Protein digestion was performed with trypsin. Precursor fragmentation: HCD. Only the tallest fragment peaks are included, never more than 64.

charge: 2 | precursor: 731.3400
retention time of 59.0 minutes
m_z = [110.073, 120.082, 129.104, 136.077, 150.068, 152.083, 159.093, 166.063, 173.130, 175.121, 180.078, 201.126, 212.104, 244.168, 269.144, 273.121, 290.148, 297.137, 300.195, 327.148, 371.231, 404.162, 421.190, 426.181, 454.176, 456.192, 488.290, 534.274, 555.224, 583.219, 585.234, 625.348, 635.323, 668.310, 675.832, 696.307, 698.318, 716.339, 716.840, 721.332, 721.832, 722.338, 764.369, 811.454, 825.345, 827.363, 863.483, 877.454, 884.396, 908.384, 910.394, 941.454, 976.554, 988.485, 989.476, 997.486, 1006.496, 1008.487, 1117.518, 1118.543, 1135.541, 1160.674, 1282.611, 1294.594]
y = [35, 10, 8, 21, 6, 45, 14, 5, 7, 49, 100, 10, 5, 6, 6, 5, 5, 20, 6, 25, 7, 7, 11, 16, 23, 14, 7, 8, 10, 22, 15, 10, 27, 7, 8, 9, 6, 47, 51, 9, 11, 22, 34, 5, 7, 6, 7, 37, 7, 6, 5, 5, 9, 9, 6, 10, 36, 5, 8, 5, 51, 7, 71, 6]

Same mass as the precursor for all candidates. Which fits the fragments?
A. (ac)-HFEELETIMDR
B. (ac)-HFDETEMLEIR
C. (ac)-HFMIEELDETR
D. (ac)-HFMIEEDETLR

A. The b and y ions that match come to 16 for A, 5 for B, 5 for C and 5 for D.

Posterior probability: 0.99
Fragment assignments: H immonium (110.07), F immonium (120.08), a1 (152.08), y1 (175.12), b1 (180.08), y2-NH3 (273.12), y2 (290.15), b2 (327.15), y3-NH3 (404.16), y3 (421.19), b3 (456.19), y4 (534.27), b4 (585.23), y5 (635.32), b5 (698.32), precursor-H2O++ (722.34), y6 (764.37), b6 (827.36), y7 (877.45), b7-H2O (910.39), y8-H2O (988.49), y8-NH3 (989.48), y8 (1006.50), y9 (1135.54), y10 (1282.61)